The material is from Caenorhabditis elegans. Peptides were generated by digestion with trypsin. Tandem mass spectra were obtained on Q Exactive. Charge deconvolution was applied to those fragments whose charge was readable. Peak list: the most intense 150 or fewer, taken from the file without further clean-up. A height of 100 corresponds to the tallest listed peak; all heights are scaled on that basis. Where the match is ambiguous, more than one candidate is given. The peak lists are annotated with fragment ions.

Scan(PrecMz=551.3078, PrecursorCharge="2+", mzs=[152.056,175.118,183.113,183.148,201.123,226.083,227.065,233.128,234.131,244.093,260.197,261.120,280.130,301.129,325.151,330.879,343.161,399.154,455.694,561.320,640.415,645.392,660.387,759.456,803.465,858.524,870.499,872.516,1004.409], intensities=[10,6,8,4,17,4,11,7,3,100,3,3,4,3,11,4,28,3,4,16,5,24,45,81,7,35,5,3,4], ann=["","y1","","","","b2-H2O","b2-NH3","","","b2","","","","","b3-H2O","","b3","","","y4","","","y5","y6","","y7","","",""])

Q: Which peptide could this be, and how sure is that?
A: DQVVVIIC[Carbamidomethyl]R
P(correct): 99%

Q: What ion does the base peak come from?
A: m/z 244.093 represents b2, namely the first 2 residues (DQ), charge 1+.

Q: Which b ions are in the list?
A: b2 and b3.

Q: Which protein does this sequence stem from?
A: Regulator of nonsense transcripts 1 (smg-2, O76512), residues 174 to 182.